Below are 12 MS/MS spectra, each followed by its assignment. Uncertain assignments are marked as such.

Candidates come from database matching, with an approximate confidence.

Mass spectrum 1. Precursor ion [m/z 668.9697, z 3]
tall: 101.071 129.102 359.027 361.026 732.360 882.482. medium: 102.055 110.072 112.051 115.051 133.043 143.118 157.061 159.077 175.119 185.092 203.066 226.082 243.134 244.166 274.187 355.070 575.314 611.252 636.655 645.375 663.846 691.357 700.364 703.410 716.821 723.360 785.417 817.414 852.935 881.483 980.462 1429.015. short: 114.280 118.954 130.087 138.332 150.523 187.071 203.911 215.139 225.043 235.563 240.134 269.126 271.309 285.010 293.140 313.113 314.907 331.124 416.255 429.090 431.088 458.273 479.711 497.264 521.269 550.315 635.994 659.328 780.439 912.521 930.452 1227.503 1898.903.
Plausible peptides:
1. SDAGLES[Phospho]DTAM[Oxidation]KKGETLR, medium
2. SDAGLESDT[Phospho]AM[Oxidation]KKGETLR, very low
The doubt is over which residue is modified.
Peaks accounted for (best match):
* 102.055 = imm(E)
* 175.119 = y1
* 203.066 = b2
* 313.113 = b4-H2O
* 331.124 = b4
* 416.255 = y7^2
* 575.314 = y5
* 703.410 = y6
* 716.821 = y12^2
* 732.360 = y13-H3PO4^2
* 817.414 = y15-H3PO4^2
* 852.935 = y16-H3PO4^2

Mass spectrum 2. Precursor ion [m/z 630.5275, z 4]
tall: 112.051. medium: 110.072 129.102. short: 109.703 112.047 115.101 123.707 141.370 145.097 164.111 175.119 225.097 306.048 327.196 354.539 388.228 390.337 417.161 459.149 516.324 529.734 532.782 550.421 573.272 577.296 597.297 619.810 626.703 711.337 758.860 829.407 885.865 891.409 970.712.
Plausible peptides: unidentified

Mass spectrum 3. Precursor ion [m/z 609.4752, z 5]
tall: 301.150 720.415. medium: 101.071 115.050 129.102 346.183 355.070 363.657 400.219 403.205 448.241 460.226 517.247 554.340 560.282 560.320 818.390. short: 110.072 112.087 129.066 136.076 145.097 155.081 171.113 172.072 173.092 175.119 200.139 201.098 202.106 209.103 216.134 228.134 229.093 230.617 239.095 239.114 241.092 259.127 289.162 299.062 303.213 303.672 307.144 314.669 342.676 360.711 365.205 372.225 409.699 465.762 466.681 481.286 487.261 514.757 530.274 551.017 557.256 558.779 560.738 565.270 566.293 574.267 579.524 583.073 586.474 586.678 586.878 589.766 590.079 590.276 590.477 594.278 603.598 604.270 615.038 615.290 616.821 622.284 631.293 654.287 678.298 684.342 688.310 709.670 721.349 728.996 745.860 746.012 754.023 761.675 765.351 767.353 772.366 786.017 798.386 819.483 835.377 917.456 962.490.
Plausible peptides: unidentified

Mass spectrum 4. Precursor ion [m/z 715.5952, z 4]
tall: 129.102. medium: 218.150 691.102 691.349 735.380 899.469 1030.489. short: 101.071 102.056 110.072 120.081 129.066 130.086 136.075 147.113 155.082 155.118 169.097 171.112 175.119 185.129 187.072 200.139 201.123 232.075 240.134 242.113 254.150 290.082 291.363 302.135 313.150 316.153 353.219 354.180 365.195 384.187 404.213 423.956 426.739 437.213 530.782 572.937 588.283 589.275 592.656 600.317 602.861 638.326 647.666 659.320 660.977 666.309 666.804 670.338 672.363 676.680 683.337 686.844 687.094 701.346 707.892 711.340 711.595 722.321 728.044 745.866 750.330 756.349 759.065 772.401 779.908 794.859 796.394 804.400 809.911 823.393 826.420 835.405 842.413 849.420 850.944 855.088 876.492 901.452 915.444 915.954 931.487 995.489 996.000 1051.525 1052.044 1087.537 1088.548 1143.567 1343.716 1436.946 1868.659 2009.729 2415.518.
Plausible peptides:
1. KAC[Carbamidomethyl]EVALEEIKAETEKQS[Phospho]PPHGEAK, fairly high
PTMs: carbamidomethylation on C3 and phosphorylation on S18
Mass error: -0.2 ppm
Peaks accounted for:
* 101.071 = imm(Q)
* 102.056 = imm(E)
* 110.072 = imm(H)
* 129.102 = y1-H2O
* 130.086 = y1-NH3
* 147.113 = y1
* 200.139 = b2
* 201.123 = y2-NH3
* 218.150 = y2
* 302.135 = int(AET)
* 404.213 = y4
* 530.782 = y10-H3PO4^2
* 572.937 = y15^3
* 588.283 = b5
* 589.275 = int(PPHGEA)
* 638.326 = y6
* 659.320 = b6
* 691.102 = precursor-H3PO4^4
* 691.349 = precursor-H3PO4^4 iso1
* 711.340 = precursor-NH3^4
* 711.595 = precursor-NH3^4 iso1
* 735.380 = y7
* 745.866 = y14-H3PO4^2
* 750.330 = y13-H2O^2
* 772.401 = b7
* 794.859 = y14^2
* 804.400 = y8-H3PO4
* 809.911 = y15-H3PO4^2
* 842.413 = b15-H2O^2
* 901.452 = b8
* 995.489 = y18-H3PO4^2
* 996.000 = y18-H3PO4^2 iso1
* 1030.489 = b9
* 1052.044 = y19-H3PO4^2
* 1143.567 = b10

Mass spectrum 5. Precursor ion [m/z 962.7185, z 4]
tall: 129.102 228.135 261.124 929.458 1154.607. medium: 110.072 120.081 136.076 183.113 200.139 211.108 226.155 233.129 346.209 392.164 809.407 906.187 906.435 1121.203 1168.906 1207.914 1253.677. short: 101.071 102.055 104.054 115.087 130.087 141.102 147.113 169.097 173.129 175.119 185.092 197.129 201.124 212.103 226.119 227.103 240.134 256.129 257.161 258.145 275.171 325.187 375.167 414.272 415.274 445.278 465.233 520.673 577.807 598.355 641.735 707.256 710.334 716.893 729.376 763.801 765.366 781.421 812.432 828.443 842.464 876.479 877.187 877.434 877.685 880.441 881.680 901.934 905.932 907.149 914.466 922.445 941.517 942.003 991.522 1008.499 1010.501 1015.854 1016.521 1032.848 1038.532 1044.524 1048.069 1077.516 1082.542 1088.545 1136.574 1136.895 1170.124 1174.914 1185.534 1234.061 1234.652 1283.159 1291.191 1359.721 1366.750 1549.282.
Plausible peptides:
1. INPYMSS[Phospho]PC[Carbamidomethyl]HIEMILTEKEQIVPKPEEEVAQK, medium
2. INPYMS[Phospho]SPC[Carbamidomethyl]HIEMILTEKEQIVPKPEEEVAQK, very low
3. INPY[Phospho]MSSPC[Carbamidomethyl]HIEMILTEKEQIVPKPEEEVAQK, very low
The doubt is over which residue is modified.
Peaks accounted for (best match):
* 101.071 = imm(Q)
* 102.055 = imm(E)
* 104.054 = imm(M)
* 110.072 = imm(H)
* 129.102 = y1-H2O
* 130.087 = y1-NH3
* 136.076 = imm(Y)
* 147.113 = y1
* 200.139 = a2
* 211.108 = b2-NH3
* 228.135 = b2
* 257.161 = y2-H2O
* 258.145 = y2-NH3
* 275.171 = y2
* 325.187 = b3
* 346.209 = y3
* 375.167 = int(NPY)
* 392.164 = int(PYM)
* 445.278 = y4
* 465.233 = y8^2
* 577.807 = y10^2
* 710.334 = int(PKPEEE)
* 812.432 = y14^2
* 876.479 = y15^2
* 881.680 = y29^4
* 905.932 = y30^4
* 906.187 = y30^4 iso1
* 906.435 = y30^4 iso2
* 929.458 = y8
* 991.522 = y17^2
* 1048.069 = y18^2
* 1154.607 = y10
* 1170.124 = y20^2
* 1234.652 = y21^2
* 1253.677 = y11
* 1291.191 = y22^2
* 1359.721 = y23^2
* 1366.750 = y12

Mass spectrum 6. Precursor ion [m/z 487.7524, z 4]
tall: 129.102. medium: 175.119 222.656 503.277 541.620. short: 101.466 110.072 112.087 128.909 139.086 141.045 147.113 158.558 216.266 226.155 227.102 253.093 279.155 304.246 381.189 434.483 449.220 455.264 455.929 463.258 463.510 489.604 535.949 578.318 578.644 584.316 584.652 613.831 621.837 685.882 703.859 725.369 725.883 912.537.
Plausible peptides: not identified

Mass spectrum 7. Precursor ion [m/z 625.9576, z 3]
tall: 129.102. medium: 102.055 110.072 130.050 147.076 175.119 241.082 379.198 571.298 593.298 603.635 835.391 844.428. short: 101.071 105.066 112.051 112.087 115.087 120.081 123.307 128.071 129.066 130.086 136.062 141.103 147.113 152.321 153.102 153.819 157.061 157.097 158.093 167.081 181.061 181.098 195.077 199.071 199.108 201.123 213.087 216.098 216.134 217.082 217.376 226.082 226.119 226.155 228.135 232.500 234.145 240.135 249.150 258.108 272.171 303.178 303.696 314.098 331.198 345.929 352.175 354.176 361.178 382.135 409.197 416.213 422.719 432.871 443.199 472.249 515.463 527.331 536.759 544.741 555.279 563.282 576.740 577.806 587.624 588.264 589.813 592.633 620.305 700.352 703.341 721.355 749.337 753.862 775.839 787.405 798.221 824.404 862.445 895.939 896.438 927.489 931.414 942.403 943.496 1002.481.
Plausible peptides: unassigned

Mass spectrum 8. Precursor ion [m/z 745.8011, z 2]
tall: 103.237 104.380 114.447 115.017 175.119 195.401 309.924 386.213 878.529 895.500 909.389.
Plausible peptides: no peptide assigned

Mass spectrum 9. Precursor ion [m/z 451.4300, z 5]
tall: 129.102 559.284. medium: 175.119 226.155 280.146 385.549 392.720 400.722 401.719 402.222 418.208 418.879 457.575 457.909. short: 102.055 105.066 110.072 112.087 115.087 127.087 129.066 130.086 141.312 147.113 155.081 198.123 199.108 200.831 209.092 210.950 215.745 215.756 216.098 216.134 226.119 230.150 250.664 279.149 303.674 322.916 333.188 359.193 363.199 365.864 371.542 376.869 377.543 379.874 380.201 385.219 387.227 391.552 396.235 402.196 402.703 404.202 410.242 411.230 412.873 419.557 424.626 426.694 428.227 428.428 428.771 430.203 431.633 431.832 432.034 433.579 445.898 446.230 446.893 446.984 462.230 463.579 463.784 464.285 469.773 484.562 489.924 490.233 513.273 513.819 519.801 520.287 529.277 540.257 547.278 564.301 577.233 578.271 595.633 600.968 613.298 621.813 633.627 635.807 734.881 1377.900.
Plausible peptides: unassigned

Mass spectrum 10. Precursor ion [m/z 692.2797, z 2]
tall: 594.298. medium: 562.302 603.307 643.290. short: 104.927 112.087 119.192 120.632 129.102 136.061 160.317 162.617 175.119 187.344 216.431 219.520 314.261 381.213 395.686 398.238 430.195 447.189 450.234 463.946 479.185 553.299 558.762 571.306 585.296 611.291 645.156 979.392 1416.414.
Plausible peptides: no reliable match

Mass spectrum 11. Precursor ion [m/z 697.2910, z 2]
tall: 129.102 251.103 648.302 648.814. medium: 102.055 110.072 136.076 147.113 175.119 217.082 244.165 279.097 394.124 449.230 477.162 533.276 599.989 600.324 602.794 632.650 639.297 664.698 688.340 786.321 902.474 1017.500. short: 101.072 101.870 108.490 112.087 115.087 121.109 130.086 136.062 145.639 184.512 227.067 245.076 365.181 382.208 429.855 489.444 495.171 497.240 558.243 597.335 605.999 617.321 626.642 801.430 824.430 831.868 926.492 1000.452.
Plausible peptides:
1. DYDTLSKC[Carbamidomethyl]S[Phospho]PK, medium
2. DYDTLS[Phospho]KC[Carbamidomethyl]SPK, very low
The doubt is over which residue is modified.
Peaks accounted for (best match):
* 129.102 = y1-H2O
* 130.086 = y1-NH3
* 136.076 = imm(Y)
* 147.113 = y1
* 244.165 = y2
* 251.103 = a2
* 279.097 = b2
* 394.124 = b3
* 477.162 = b4-H2O
* 495.171 = b4
* 558.243 = y9^2
* 648.302 = precursor-H3PO4^2
* 648.814 = precursor-H3PO4^2 iso1
* 688.340 = y6-H3PO4
* 786.321 = y6
* 801.430 = y7-H3PO4
* 902.474 = y8-H3PO4
* 1000.452 = y8
* 1017.500 = y9-H3PO4

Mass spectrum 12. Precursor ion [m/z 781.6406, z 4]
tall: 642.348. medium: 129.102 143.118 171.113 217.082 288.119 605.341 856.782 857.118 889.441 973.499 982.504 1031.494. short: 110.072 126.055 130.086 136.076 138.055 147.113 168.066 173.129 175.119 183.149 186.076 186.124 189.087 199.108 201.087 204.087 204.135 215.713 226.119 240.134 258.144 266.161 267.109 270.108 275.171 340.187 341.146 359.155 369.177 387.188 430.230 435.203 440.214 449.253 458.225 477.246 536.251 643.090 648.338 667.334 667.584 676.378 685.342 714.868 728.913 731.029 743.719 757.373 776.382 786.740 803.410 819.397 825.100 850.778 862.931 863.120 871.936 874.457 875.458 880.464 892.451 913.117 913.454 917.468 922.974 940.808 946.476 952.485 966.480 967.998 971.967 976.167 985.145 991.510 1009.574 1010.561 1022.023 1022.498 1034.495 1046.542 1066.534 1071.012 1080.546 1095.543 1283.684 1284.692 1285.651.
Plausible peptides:
1. VASEAPLEHKPQVEASS[Phospho]PRLNPAVTC[Carbamidomethyl]AGK, fairly high
PTMs: phosphorylation on S17 and carbamidomethylation on C26
Mass error: +3.6 ppm
Peaks accounted for:
* 110.072 = imm(H)
* 129.102 = y1-H2O
* 130.086 = y1-NH3
* 143.118 = a2
* 147.113 = y1
* 171.113 = b2
* 186.124 = y2-H2O
* 189.087 = int(SE-CO)
* 201.087 = int(EA)
* 204.135 = y2
* 217.082 = int(SE)
* 226.119 = int(PQ)
* 240.134 = b3-H2O
* 258.144 = b3
* 266.161 = int(HK)
* 267.109 = int(EH)
* 270.108 = int(ASE-H2O)
* 275.171 = y3
* 288.119 = int(ASE)
* 340.187 = int(PLE)
* 359.155 = int(ASEA)
* 369.177 = b4-H2O
* 387.188 = b4
* 430.230 = a5
* 435.203 = y4
* 440.214 = b5-H2O
* 458.225 = b5
* 477.246 = int(PLEH)
* 536.251 = y5
* 605.341 = int(PLEHK)
* 642.348 = y12^2
* 776.382 = y21^3
* 803.410 = y8
* 819.397 = y22^3
* 871.936 = b17-H3PO4^2
* 889.441 = y24^3
* 913.117 = y25^3
* 913.454 = y25^3 iso1
* 982.504 = y19-H3PO4^2
* 985.145 = y27^3
* 1022.498 = y19-H2O^2
* 1031.494 = y19^2
* 1046.542 = y20-H3PO4^2
* 1095.543 = y20^2
* 1283.684 = y12
* 1284.692 = y12 iso1
* 1285.651 = b24-H2O^2

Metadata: The sample comes from Homo sapiens. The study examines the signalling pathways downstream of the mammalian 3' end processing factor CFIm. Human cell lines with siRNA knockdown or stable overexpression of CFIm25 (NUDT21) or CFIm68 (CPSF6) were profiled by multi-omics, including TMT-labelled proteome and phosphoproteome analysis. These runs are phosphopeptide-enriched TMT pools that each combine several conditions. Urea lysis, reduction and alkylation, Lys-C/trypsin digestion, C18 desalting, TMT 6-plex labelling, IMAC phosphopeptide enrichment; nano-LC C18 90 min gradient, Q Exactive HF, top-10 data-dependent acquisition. Data were collected on Q Exactive HF.